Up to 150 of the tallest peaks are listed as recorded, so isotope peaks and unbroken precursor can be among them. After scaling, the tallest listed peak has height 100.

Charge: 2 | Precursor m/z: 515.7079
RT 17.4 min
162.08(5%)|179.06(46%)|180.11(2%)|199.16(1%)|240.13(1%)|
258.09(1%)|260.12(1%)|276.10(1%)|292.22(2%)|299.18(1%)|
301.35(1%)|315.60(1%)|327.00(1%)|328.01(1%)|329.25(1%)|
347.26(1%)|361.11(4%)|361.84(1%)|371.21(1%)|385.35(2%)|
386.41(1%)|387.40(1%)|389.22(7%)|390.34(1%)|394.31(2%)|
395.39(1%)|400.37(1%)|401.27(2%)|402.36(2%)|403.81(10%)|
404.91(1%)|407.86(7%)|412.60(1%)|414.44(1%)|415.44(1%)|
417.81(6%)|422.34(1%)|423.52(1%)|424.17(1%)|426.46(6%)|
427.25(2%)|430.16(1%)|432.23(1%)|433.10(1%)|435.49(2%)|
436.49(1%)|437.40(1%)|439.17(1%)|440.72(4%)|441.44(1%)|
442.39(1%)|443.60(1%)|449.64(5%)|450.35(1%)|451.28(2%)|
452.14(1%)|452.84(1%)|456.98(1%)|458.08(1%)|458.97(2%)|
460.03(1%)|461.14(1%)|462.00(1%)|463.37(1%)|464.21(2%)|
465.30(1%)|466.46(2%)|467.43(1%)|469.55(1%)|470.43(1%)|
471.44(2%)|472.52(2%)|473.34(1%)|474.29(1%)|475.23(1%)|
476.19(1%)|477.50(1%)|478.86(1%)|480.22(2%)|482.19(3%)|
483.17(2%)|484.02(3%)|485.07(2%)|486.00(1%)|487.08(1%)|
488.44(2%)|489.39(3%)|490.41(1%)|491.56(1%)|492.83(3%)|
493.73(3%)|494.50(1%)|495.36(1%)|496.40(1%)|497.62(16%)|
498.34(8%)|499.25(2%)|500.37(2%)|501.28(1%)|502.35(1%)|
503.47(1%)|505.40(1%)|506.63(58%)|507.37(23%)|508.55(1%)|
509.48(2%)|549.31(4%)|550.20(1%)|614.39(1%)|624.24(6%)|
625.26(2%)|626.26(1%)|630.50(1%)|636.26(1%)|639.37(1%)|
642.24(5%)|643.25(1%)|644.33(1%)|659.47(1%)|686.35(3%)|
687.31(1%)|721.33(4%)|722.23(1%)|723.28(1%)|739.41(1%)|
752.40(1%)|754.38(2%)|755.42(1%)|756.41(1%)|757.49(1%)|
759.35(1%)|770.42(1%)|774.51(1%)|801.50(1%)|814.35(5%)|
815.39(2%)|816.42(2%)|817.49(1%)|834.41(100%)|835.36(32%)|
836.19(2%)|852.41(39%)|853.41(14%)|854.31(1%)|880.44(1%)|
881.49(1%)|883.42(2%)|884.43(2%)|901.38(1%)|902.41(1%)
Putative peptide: ESGAHC[Carbamidomethyl]PLC[Carbamidomethyl] (99%)
Modifications: carbamidomethylation on C6 and carbamidomethylation on C9
Calculated monoisotopic mass: 1029.4008 Da
Bonds covered: 7 of 8
Termini: one end was not made by the enzyme
Order not shown by the fragments: G3-A4
Peak assignments:
162.08	y1-NH3
179.06	y1
292.22	y2
389.22	y3
390.34	y3 isotope
407.86	y7^2
451.28	y8^2
464.21	b5-H2O
465.30	b5-H2O isotope
482.19	b5
506.63	precursor-H2O^2
549.31	y4
550.20	y4 isotope
624.24	b6-H2O
625.26	b6-H2O isotope
642.24	b6
643.25	b6 isotope
686.35	y5
687.31	y5 isotope
721.33	b7-H2O
722.23	b7-H2O isotope
814.35	y7
815.39	y7 isotope
834.41	b8-H2O
835.36	b8-H2O isotope
852.41	b8
853.41	b8 isotope

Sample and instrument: Experimental condition: run type: standard; material: synthetic tryptic peptide pool. Mass spectrometer Orbitrap Fusion ETD, fragmentation CID. Fragment m/z values are accurate only to about 0.5. The peptides are synthetic standards.